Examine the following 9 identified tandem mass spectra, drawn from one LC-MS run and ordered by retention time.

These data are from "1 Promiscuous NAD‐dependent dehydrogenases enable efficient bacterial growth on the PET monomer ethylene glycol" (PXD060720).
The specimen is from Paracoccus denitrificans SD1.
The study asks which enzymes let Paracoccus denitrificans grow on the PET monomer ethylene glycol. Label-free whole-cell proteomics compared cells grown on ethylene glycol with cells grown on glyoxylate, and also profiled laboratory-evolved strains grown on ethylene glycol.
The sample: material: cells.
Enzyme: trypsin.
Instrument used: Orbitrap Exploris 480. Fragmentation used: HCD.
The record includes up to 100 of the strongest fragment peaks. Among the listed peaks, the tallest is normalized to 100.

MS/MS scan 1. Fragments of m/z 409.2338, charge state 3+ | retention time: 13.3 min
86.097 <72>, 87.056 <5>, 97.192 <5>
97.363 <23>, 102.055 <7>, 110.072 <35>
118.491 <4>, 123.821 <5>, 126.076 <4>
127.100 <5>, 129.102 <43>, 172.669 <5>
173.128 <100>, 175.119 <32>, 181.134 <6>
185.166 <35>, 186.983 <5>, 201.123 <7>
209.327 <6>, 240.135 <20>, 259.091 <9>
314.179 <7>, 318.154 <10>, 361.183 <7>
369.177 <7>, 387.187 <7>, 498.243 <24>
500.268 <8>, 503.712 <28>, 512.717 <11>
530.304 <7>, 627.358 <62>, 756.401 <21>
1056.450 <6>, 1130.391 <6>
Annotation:
  175.119 y1
  530.304 y5
  627.358 y6
  314.179 y6^2
  756.401 y7
  185.166 a2
  369.177 internal EKE-H2O
  387.187 internal EKE
  500.268 internal IEKE
  86.097 L/I immonium
  102.055 E immonium
Possible peptides: {"VIEKEPGAVQR": "fairly confident, 90%"}
Mass error: -2.5 ppm | Bonds covered: 4 of 10 | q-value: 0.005

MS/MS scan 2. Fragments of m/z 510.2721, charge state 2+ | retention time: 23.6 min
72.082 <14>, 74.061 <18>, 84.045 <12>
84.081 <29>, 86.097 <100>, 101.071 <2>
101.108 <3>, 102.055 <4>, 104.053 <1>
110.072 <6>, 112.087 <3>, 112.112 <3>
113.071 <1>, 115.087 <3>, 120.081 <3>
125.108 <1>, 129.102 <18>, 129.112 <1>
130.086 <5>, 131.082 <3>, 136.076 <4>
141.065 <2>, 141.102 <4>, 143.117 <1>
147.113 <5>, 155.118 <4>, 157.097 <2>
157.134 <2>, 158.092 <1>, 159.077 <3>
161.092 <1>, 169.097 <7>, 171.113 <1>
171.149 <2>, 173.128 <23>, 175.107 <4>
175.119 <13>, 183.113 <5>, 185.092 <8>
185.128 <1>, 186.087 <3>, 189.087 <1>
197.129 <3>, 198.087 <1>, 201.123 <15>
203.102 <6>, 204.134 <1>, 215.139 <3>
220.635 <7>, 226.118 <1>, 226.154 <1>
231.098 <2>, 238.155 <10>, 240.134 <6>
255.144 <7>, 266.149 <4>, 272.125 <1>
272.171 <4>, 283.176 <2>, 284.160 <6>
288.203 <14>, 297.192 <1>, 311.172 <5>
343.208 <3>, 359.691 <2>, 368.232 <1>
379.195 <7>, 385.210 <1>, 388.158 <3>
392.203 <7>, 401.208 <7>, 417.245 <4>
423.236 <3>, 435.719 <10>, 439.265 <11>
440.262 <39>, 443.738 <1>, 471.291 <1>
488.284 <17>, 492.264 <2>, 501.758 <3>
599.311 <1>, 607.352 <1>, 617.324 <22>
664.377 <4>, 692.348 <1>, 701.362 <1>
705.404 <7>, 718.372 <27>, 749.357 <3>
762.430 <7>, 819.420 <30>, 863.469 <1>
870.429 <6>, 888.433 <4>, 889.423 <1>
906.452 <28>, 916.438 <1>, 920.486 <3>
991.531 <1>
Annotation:
  175.119 y1
  288.203 y2
  417.245 y3
  488.284 y4
  617.324 y5
  718.372 y6
  359.691 y6^2
  819.420 y7
  906.452 y8
  201.123 b2
  158.092 y1-NH3
  599.311 y5-H2O
  401.208 y7-H2O^2
  889.423 y8-NH3
  183.113 b2-H2O
  284.160 b3-H2O
  385.210 b4-H2O
  173.128 a2
  501.758 precursor-NH3^2
  161.092 internal ST-CO
  175.107 internal TT-CO
  185.092 internal TT-H2O
  189.087 internal ST
  203.102 internal TT
  231.098 internal TE
  74.061 T immonium
  84.045 E-H2O immonium
  86.097 L/I immonium
  102.055 E immonium
  112.087 R-NH3 immonium
  129.112 R immonium
Possible peptides: {"LSTTEAELR": "confident, 99%"}
Mass error: +0.2 ppm | Bonds covered: 8 of 8 | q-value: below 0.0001

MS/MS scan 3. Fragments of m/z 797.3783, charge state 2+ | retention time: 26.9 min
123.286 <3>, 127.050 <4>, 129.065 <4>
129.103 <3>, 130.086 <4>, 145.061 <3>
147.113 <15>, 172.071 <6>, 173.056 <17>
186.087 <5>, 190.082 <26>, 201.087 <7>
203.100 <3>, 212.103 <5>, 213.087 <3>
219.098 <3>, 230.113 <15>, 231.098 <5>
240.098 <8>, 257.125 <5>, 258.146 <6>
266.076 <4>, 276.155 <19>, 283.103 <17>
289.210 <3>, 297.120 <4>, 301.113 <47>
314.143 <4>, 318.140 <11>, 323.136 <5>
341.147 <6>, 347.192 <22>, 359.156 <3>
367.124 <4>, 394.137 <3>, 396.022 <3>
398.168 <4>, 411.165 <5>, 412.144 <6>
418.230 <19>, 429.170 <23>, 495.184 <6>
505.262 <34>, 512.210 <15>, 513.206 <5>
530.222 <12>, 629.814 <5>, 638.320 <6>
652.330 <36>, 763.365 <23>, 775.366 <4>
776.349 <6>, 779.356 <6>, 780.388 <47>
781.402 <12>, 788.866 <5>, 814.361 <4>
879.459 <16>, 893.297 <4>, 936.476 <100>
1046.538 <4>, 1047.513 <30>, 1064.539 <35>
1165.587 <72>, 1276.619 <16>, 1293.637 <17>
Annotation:
  147.113 y1
  276.155 y2
  347.192 y3
  418.230 y4
  505.262 y5
  652.330 y6
  780.388 y7
  879.459 y8
  936.476 y9
  1064.539 y10
  1165.587 y11
  1293.637 y12
  173.056 b2
  301.113 b3
  429.170 b4
  530.222 b5
  814.361 b8
  129.103 y1-H2O
  130.086 y1-NH3
  258.146 y2-H2O
  763.365 y7-NH3
  1046.538 y10-H2O
  1047.513 y10-NH3
  1276.619 y12-NH3
  638.320 y12-H2O^2
  283.103 b3-H2O
  411.165 b4-H2O
  412.144 b4-NH3
  512.210 b5-H2O
  145.061 a2
  788.866 precursor-NH3^2
  186.087 internal GQ
  201.087 internal AE
  212.103 internal QT-H2O
  230.113 internal QT
  257.125 internal QQ
  314.143 internal GQQ
  359.156 internal SAAE
Possible peptides: {"DGQQTQGVQFSAAEK": "confident, 99%"}
Mass error: -0.6 ppm | Bonds covered: 13 of 14 | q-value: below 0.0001

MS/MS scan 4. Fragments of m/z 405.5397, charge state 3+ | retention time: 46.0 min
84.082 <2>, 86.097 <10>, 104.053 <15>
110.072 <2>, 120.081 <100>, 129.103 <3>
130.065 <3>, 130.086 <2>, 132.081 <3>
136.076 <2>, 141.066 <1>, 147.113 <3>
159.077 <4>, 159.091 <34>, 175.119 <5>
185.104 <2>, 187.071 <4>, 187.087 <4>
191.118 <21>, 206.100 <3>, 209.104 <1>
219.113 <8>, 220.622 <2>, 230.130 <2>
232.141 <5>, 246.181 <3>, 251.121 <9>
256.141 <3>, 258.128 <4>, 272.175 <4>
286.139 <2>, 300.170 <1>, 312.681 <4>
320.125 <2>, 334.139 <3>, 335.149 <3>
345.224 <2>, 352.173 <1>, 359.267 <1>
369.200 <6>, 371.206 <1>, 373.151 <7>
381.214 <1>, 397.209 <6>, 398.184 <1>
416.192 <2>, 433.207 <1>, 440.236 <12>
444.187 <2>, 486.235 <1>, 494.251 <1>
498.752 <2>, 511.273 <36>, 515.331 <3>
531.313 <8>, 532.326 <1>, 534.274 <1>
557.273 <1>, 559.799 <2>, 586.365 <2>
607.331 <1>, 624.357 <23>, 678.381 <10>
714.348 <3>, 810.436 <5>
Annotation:
  175.119 y1
  232.141 y2
  369.200 y3
  185.104 y3^2
  440.236 y4
  220.622 y4^2
  511.273 y5
  256.141 y5^2
  624.357 y6
  312.681 y6^2
  810.436 y7
  498.752 y9^2
  534.274 y10^2
  219.113 b2
  334.139 b3
  352.173 y3-NH3
  494.251 y5-NH3
  607.331 y6-NH3
  397.209 y7-NH3^2
  191.118 a2
  159.077 internal AD-CO
  187.071 internal AD
  209.104 internal AH
  272.175 internal WL-CO
  300.170 internal WL
  371.206 internal AWL
  373.151 internal DAW
  444.187 internal ADAW
  486.235 internal DAWL
  86.097 L/I immonium
  110.072 H immonium
  120.081 F immonium
  159.091 W immonium
Possible peptides: {"FADAWLAAHGR": "confident, 99%"}
Mass error: -1.6 ppm | Bonds covered: 10 of 10 | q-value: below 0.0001

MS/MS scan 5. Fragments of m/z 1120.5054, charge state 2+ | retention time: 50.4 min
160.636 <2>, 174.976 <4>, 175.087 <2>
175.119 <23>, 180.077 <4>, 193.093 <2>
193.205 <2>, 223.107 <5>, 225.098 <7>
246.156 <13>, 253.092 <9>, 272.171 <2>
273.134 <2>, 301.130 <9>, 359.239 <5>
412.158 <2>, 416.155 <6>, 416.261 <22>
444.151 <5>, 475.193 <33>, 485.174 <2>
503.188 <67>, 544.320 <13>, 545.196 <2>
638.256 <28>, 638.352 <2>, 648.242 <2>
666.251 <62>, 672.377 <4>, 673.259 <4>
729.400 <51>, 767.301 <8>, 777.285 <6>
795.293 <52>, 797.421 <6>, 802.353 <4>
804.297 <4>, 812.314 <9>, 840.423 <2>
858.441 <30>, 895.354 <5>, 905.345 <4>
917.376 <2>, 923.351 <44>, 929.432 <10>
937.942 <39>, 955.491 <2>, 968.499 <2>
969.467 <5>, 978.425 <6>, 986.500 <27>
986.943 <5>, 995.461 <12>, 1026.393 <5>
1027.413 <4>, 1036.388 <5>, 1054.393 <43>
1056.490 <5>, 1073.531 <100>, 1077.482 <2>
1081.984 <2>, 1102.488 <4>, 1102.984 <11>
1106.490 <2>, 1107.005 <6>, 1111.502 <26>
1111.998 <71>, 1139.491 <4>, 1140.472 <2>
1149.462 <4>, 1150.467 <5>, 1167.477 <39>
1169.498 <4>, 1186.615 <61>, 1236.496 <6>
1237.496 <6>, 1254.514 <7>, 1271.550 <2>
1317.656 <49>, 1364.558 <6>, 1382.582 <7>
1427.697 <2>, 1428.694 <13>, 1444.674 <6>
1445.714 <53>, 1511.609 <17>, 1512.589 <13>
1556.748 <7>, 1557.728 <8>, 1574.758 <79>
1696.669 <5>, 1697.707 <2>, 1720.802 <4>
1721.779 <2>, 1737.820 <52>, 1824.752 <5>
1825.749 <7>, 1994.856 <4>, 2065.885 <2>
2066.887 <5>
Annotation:
  175.119 y1
  246.156 y2
  359.239 y3
  416.261 y4
  544.320 y5
  672.377 y6
  729.400 y7
  858.441 y8
  986.500 y9
  1073.531 y10
  1186.615 y11
  1317.656 y12
  1445.714 y13
  1574.758 y14
  1737.820 y15
  937.942 y16^2
  995.461 y17^2
  503.188 b4
  666.251 b5
  795.293 b6
  923.351 b7
  1054.393 b8
  1167.477 b9
  1254.514 b10
  1511.609 b12
  1824.752 b15
  1994.856 b17
  2065.885 b18
  840.423 y8-H2O
  969.467 y9-NH3
  1427.697 y13-H2O
  1428.694 y13-NH3
  1556.748 y14-H2O
  1557.728 y14-NH3
  1720.802 y15-NH3
  929.432 y16-NH3^2
  986.943 y17-NH3^2
  485.174 b4-H2O
  648.242 b5-H2O
  777.285 b6-H2O
  905.345 b7-H2O
  1036.388 b8-H2O
  1149.462 b9-H2O
  1236.496 b10-H2O
  1364.558 b11-H2O
  223.107 a2
  475.193 a4
  638.256 a5
  767.301 a6
  895.354 a7
  1026.393 a8
  1111.502 precursor-H2O^2
  1111.998 precursor-NH3^2
  225.098 internal DH-CO
  253.092 internal DH
  273.134 internal HY-CO
  301.130 internal HY
  416.155 internal YDH
  545.196 internal DHYE
  1150.467 b9-H2O M+1
  1237.496 b10-H2O M+1
  1825.749 b15 M+1
  2066.887 b18 M+1
Possible peptides: {"SYDHYEQMLSQEGQQGLAR": "confident, 99%"}
Mass error: -0.1 ppm | Bonds covered: 17 of 18 | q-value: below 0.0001

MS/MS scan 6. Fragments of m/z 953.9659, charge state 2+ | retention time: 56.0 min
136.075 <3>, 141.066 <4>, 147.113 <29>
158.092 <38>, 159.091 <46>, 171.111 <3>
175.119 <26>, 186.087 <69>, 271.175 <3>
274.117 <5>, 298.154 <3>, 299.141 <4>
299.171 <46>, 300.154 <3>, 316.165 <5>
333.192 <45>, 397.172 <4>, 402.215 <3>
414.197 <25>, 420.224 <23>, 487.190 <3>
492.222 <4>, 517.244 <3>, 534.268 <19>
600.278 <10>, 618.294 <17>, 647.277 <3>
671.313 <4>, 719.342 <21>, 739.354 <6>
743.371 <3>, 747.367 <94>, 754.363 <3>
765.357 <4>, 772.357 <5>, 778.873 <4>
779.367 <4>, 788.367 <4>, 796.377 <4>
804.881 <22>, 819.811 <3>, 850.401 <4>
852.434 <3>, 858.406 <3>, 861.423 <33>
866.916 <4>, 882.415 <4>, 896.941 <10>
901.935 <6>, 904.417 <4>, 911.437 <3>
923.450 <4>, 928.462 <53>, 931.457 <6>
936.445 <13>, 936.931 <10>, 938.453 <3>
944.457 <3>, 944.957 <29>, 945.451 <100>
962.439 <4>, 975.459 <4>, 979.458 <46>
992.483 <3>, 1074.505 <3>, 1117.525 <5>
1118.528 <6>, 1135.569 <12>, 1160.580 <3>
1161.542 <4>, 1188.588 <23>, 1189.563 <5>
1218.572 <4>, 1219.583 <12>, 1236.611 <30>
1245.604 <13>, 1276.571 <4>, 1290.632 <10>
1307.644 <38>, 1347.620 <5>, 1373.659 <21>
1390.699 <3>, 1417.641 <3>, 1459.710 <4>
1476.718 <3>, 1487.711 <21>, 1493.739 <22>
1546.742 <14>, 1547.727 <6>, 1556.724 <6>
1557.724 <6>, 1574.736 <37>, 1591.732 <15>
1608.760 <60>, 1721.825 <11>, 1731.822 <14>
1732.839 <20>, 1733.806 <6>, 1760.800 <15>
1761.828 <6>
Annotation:
  147.113 y1
  333.192 y2
  420.224 y3
  534.268 y4
  719.342 y6
  882.415 y7
  979.458 y8
  1135.569 y9
  1236.611 y10
  1307.644 y11
  1493.739 y12
  747.367 y12^2
  1608.760 y13
  804.881 y13^2
  1721.825 y14
  861.423 y14^2
  896.941 y15^2
  186.087 b2
  299.171 b3
  414.197 b4
  600.278 b5
  671.313 b6
  772.357 b7
  928.462 b8
  1188.588 b10
  1245.604 b11
  1373.659 b12
  1487.711 b13
  1574.736 b14
  1760.800 b15
  316.165 y2-NH3
  402.215 y3-H2O
  517.244 y4-NH3
  962.439 y8-NH3
  1118.528 y9-NH3
  1219.583 y10-NH3
  1290.632 y11-NH3
  1476.718 y12-NH3
  1591.732 y13-NH3
  796.377 y13-NH3^2
  397.172 b4-NH3
  911.437 b8-NH3
  1556.724 b14-H2O
  1557.724 b14-NH3
  778.873 b14-H2O^2
  779.367 b14-NH3^2
  158.092 a2
  271.175 a3
  1160.580 a10
  1459.710 a13
  1546.742 a14
  944.957 precursor-H2O^2
  945.451 precursor-NH3^2
  274.117 internal SW
  300.154 internal AID
  647.277 internal PYGQNS
  136.075 Y immonium
  159.091 W immonium
Possible peptides: {"NAIDWATRPYGQNSWK": "confident, 99%"}
Mass error: +2.6 ppm | Bonds covered: 15 of 15 | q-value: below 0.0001

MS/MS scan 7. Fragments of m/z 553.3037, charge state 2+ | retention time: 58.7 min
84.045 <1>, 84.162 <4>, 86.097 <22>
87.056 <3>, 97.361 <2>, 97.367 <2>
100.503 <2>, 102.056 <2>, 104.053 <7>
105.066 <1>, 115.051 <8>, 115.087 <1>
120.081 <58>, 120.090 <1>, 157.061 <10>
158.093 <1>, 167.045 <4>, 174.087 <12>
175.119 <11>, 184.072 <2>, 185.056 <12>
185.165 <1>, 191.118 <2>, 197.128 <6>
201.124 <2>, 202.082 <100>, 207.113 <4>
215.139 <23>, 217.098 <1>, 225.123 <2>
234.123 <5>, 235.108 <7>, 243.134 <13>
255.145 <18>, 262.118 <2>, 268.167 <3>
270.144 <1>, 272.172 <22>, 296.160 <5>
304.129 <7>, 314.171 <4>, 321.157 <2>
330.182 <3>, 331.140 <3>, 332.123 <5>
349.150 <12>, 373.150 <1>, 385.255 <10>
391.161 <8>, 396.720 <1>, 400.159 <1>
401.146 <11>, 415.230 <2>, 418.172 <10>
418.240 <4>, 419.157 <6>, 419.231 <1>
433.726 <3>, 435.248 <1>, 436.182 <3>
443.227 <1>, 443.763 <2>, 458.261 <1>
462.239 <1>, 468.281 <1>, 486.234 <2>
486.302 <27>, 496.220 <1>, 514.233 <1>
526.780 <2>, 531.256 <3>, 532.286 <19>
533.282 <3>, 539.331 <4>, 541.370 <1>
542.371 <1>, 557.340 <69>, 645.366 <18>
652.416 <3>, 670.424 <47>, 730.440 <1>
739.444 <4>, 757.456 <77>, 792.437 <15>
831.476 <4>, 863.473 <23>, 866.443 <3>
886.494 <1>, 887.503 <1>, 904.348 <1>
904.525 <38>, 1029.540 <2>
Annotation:
  175.119 y1
  272.172 y2
  385.255 y3
  486.302 y4
  557.340 y5
  670.424 y6
  757.456 y7
  904.525 y8
  202.082 b2
  349.150 b3
  436.182 b4
  158.093 y1-NH3
  255.145 y2-NH3
  539.331 y5-H2O
  652.416 y6-H2O
  739.444 y7-H2O
  887.503 y8-NH3
  443.763 y8-H2O^2
  184.072 b2-H2O
  185.056 b2-NH3
  331.140 b3-H2O
  332.123 b3-NH3
  418.172 b4-H2O
  419.157 b4-NH3
  531.256 b5-H2O
  174.087 a2
  321.157 a3
  197.128 internal TL-H2O
  201.124 internal SL
  207.113 internal FS-CO
  215.139 internal TL
  217.098 internal FS-H2O
  234.123 internal NF-CO
  235.108 internal FS
  262.118 internal NF
  419.231 internal FSLA
  86.097 L/I immonium
  87.056 N immonium
  120.081 F immonium
Possible peptides: {"SNFSLATLPR": "confident, 99%"}
Mass error: +0.1 ppm | Bonds covered: 8 of 9 | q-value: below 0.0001
Likely interfering peptide: ELAFLNSGVR (2+), giving b2 243.134, b3 314.171, y4 418.240, y5 532.286, y6 645.366, y7 792.437, y8 863.473

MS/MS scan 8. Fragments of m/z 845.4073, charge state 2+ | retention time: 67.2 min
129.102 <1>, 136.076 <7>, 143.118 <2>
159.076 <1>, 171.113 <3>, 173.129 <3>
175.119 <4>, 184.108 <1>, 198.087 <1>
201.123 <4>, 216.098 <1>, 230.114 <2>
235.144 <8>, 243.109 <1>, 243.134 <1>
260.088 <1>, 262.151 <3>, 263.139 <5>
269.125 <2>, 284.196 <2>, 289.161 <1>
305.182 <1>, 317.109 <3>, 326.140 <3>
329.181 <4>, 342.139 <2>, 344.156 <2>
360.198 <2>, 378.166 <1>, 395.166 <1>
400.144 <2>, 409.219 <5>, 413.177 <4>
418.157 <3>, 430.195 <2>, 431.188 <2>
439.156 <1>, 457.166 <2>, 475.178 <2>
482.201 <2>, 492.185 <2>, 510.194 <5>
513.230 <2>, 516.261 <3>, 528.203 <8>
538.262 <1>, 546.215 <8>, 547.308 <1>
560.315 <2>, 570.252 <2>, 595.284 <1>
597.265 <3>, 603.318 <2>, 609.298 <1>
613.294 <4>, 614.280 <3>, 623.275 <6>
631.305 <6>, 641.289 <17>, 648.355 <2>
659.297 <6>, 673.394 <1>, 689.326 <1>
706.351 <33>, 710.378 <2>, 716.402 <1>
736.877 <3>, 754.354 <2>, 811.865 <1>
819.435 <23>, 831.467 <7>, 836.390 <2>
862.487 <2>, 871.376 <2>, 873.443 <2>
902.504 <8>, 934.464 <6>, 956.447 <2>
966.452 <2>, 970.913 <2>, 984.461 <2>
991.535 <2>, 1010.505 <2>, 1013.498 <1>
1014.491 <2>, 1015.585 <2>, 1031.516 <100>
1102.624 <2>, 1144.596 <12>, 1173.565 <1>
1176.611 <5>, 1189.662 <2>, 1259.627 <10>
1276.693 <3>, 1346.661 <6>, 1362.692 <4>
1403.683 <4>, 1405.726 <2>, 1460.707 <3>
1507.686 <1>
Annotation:
  175.119 y1
  262.151 y2
  409.219 y3
  538.262 y4
  609.298 y5
  706.351 y6
  819.435 y7
  934.464 y8
  1031.516 y9
  516.261 y9^2
  1144.596 y10
  1259.627 y11
  1346.661 y12
  1403.683 y13
  1460.707 y14
  230.114 b3
  344.156 b5
  431.188 b6
  546.215 b7
  659.297 b8
  871.376 b10
  984.461 b11
  689.326 y6-NH3
  1013.498 y9-H2O
  1014.491 y9-NH3
  269.125 b4-H2O
  413.177 b6-H2O
  528.203 b7-H2O
  641.289 b8-H2O
  966.452 b11-H2O
  631.305 a8
  159.076 internal GT
  198.087 internal GTG-H2O
  216.098 internal GTG
  260.088 internal GSD
  317.109 internal GGSD
Possible peptides: {"AGTGGSDLPDLPAEFSR": "confident, 99%"}
Mass error: -0.3 ppm | Bonds covered: 14 of 16 | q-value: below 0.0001
Likely interfering peptide: VAIESSSLAGTISLAGGR (2+), giving b2 171.113, b3 284.196, y3 289.161, y4 360.198, y6 560.315, y7 673.394, y9 831.467, y10 902.504, y11 1015.585, y12 1102.624, y14 1276.693, y15 1405.726

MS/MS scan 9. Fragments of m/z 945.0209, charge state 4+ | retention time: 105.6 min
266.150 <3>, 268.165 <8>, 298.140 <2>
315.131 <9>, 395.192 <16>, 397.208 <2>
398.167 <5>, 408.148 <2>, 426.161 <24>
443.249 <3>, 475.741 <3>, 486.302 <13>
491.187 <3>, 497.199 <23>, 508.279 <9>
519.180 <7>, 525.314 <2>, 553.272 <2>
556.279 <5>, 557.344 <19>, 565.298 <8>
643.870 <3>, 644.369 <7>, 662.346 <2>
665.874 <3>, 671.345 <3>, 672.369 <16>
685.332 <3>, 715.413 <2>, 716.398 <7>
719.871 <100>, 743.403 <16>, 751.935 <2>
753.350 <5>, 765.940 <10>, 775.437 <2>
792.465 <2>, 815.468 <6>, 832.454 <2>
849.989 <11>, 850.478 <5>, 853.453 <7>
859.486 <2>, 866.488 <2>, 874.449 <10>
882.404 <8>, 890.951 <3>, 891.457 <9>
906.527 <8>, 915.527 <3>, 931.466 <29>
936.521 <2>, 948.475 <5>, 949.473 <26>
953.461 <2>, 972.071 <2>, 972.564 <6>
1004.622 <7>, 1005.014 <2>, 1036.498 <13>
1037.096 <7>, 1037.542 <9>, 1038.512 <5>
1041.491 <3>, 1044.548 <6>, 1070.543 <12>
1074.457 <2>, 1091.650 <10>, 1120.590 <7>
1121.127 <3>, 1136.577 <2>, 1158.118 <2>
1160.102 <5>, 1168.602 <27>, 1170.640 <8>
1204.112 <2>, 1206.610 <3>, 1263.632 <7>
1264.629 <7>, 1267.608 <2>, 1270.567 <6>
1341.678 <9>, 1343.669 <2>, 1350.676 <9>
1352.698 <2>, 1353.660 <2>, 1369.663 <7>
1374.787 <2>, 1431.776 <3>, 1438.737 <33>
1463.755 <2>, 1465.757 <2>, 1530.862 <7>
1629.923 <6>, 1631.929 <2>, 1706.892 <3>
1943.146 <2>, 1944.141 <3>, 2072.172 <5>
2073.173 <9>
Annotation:
  486.302 y4
  557.344 y5
  672.369 y6
  743.403 y7
  874.449 y8
  931.466 y9
  1044.548 y10
  1341.678 y13
  671.345 y13^2
  1438.737 y14
  719.871 y14^2
  853.453 y17^2
  525.314 b5
  792.465 b8
  1004.622 b10
  1091.650 b11
  1374.787 b14
  1431.776 b15
  716.398 b15^2
  1530.862 b16
  765.940 b16^2
  1629.923 b17
  815.468 b17^2
  915.527 b19^2
  1943.146 b20
  972.071 b20^2
  2072.172 b21
  662.346 y13-H2O^2
  508.279 b5-NH3
  775.437 b8-NH3
  849.989 b18-H2O^2
  850.478 b18-NH3^2
  906.527 b19-H2O^2
  266.150 internal PPA
  268.165 internal PGL
  298.140 internal EPA
  395.192 internal PPAE
  397.208 internal EPAV
  443.249 internal SLIE
  565.298 internal PPAELG
  1944.141 b20 M+1
  2073.173 b21 M+1
Possible peptides: {"VTPARPGLIVSPADGVVSLIEPAVPPAELGMADAPLTR": "confident, 99%"}
Mass error: -0.0 ppm | Bonds covered: 20 of 37 | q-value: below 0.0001